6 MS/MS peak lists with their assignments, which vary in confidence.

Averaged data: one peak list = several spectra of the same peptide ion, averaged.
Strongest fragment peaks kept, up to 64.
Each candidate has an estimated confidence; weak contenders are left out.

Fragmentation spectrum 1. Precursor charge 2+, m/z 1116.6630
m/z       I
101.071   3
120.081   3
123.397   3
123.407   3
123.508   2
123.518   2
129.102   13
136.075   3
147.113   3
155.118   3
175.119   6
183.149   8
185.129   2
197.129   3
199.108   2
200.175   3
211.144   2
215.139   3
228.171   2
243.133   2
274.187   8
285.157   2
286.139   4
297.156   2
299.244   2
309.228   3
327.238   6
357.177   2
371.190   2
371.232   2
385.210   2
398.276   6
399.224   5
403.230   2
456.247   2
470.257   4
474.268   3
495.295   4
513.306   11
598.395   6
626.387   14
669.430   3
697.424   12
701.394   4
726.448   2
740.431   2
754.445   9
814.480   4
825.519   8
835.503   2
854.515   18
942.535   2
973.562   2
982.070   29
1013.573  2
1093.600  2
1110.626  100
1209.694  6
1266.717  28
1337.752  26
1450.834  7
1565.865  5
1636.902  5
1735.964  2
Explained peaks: 175.119 -> y1 +R, 274.187 -> y2 +V, 403.230 -> y3 +E, 474.268 -> y4 +A, 701.394 -> y6 +NI, 814.480 -> y7 +I, 942.535 -> y8 +Q, 1013.573 -> y9 +A, 1110.626 -> y10 +P, 1209.694 -> y11 +V, 1266.717 -> y12 +G, 1337.752 -> y13 +A, 1450.834 -> y14 +I, 1565.865 -> y15 +D, 1636.902 -> y16 +A, 1735.964 -> y17 +V, 982.070 -> y19++ +KV, 1093.600 -> y10-NH3, 973.562 -> y19-NH3++, 185.129 -> int. IA, 197.129 -> int. VP, 200.175 -> int. KV-CO, 228.171 -> int. KV, 286.139 -> int. VAD, 297.156 -> int. PAQ, 327.238 -> int. KVV, 357.177 -> int. DIAG, 371.190 -> int. ADIA, 385.210 -> int. VVAD, 398.276 -> int. KVVA, 399.224 -> int. VADI, 101.071 -> immonium Q
Leading candidate: LRKVVADIAGVPAQINIAEVR
ID confidence: 0.99
Not ruled out: nothing close

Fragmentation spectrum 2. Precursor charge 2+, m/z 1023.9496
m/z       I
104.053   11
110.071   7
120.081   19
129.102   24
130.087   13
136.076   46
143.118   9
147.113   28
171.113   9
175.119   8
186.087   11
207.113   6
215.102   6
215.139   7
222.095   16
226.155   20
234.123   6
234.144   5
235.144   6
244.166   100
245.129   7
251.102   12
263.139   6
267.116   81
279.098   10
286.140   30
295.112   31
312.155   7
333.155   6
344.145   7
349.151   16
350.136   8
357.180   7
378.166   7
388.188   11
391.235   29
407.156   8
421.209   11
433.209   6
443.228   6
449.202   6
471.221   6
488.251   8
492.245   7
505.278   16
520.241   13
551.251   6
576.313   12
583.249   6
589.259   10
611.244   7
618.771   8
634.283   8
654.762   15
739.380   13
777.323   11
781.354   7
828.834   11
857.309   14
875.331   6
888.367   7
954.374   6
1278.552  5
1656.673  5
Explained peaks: 147.113 -> y1 +K, 244.166 -> y2 +P, 391.235 -> y3 +F, 505.278 -> y4 +N, 576.313 -> y5 +A, 739.380 -> y6 +Y, 295.112 -> b2 +MY, 1656.673 -> b14, 129.102 -> y1-H2O, 130.087 -> y1-NH3, 226.155 -> y2-H2O, 488.251 -> y4-NH3, 875.331 -> y7-NH3, 1278.552 -> y11-H2O, 267.116 -> a2, 143.118 -> int. GL-CO, 171.113 -> int. GL, 186.087 -> int. AN, 215.102 -> int. VD, 235.144 -> int. YV-CO, 245.129 -> int. FP, 263.139 -> int. YV, 333.155 -> int. ANF, 344.145 -> int. VDE, 349.151 -> int. YAN, 378.166 -> int. YVD, 104.053 -> immonium M, 120.081 -> immonium F, 136.076 -> immonium Y
Leading candidate: MYVDEIFSGLDYANFPK with a potassium ion in place of a proton (+37.956 Da) (unlocalised)
ID confidence: 0.90
Not ruled out: nothing close

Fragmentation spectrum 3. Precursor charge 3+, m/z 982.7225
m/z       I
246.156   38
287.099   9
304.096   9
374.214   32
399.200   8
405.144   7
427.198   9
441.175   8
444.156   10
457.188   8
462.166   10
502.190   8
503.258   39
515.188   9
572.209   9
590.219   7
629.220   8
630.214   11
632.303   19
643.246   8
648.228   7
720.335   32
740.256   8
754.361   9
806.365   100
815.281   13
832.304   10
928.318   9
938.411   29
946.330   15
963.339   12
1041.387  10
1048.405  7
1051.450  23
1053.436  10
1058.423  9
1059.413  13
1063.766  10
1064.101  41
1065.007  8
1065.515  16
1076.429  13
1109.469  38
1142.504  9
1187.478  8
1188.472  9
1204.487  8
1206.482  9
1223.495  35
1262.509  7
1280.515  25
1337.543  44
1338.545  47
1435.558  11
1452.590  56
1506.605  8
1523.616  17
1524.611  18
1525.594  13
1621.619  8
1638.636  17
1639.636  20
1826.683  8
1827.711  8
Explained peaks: 246.156 -> y2 +AR, 374.214 -> y3 +Q, 503.258 -> y4 +E, 632.303 -> y5 +E, 806.365 -> y7 +SS, 1051.450 -> y9 +NM, 287.099 -> b3 +NDG, 1262.509 -> y12-NH3
Leading candidate: NDGSEGM(+15.99)LGAGTGM(+15.99)DANGGNGNMSSEEQAR
ID confidence: 0.55
Not ruled out: nothing close

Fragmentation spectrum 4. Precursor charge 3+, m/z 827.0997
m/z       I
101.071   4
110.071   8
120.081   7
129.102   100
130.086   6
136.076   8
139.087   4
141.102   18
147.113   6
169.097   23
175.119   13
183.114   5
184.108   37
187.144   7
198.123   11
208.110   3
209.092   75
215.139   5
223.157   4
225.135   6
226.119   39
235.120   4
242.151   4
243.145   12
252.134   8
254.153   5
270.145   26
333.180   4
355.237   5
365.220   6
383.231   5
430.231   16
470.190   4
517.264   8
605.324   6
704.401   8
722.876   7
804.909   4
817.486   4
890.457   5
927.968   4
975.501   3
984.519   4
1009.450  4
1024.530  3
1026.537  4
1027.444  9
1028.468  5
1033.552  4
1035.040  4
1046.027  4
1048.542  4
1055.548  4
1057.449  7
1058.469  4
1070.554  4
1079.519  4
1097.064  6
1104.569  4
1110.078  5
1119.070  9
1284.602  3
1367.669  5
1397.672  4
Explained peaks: 147.113 -> y1 +K, 333.180 -> y3 +GE, 430.231 -> y4 +P, 517.264 -> y5 +S, 1057.449 -> y9, 1284.602 -> y11 +QV, 1397.672 -> y12 +I, 927.968 -> y17++, 984.519 -> y18++ +L, 1035.040 -> y19++ +T, 1070.554 -> y20++ +A, 1119.070 -> y21++ +P, 243.145 -> b2 +NK, 129.102 -> y1-H2O, 130.086 -> y1-NH3, 975.501 -> y18-H2O++, 1026.537 -> y19-NH3++, 1110.078 -> y21-H2O++, 225.135 -> b2-H2O, 226.119 -> b2-NH3, 252.134 -> int. PAT-H2O, 270.145 -> int. PAT, 383.231 -> int. PATL, 101.071 -> immonium Q, 136.076 -> immonium Y, 1058.469 -> y9 isotope
Leading candidate: NKPATLSTGLVIQVPEYLSPGEK + a potassium ion in place of a proton (+37.956 Da) (site open)
ID confidence: 0.98
Not ruled out: nothing close

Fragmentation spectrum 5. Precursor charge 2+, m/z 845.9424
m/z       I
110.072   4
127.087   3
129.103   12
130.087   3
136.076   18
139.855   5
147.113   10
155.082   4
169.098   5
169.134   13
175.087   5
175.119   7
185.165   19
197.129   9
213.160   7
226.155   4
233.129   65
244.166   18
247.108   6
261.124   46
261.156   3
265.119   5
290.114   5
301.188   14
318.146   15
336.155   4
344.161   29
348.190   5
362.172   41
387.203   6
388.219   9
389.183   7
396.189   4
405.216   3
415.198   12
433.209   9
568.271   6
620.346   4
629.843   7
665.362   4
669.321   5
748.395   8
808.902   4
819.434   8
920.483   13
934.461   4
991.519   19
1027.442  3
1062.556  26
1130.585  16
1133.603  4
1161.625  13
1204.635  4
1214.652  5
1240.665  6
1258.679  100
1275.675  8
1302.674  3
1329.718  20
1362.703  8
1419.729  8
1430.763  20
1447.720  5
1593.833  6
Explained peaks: 169.098 -> y1 +K-(+21.98), 748.395 -> y8, 819.434 -> y9 +A, 920.483 -> y10 +T, 991.519 -> y11 +A, 1062.556 -> y12 +A, 1161.625 -> y13 +V, 1258.679 -> y14 +P, 629.843 -> y14++, 1329.718 -> y15 +A, 665.362 -> y15++, 1430.763 -> y16 +T, 1593.833 -> y17 +Y, 261.124 -> b2 +PY, 362.172 -> b3 +T, 433.209 -> b4 +A, 1240.665 -> y14-H2O, 344.161 -> b3-H2O, 415.198 -> b4-H2O, 233.129 -> a2, 405.216 -> a4, 127.087 -> int. GP-CO, 155.082 -> int. GP, 169.134 -> int. PV-CO, 197.129 -> int. PV, 247.108 -> int. YT-H2O, 265.119 -> int. YT, 318.146 -> int. YTA-H2O, 336.155 -> int. YTA, 136.076 -> immonium Y
Leading candidate: PYTAPVAATAPVAASGPK and a sodium ion in place of a proton (+21.982 Da), position not fixed by the fragments
ID confidence: 0.99
Not ruled out: nothing close

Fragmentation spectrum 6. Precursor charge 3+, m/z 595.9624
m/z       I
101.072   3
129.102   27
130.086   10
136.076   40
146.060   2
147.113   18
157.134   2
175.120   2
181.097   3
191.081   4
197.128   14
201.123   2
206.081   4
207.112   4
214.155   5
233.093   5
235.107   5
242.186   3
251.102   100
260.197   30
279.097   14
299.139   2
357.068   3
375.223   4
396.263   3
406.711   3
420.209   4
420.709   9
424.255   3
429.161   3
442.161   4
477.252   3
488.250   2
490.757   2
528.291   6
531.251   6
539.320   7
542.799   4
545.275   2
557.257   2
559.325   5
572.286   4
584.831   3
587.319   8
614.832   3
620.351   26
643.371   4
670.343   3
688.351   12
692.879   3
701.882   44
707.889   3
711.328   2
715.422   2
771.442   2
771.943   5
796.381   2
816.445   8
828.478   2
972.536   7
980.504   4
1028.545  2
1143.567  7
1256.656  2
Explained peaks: 147.113 -> y1 +K, 260.197 -> y2 +L, 375.223 -> y3 +D, 688.351 -> y6 +PTD, 816.445 -> y7 +K, 972.536 -> y9 +GV, 279.097 -> b2 +DY, 442.161 -> b3 +Y, 129.102 -> y1-H2O, 130.086 -> y1-NH3, 242.186 -> y2-H2O, 670.343 -> y6-H2O, 1143.567 -> y10-NH3, 572.286 -> y10-NH3++, 1256.656 -> y11-NH3, 251.102 -> a2, 207.112 -> int. YA-CO, 235.107 -> int. YA, 429.161 -> int. PTDD, 136.076 -> immonium Y
Leading candidate: DYYAIM(+57.02)GVKPTDDLK
ID confidence: 0.99
Not ruled out: nothing close

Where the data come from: Origin (species): Escherichia coli. Tandem mass spectra were obtained by HCD.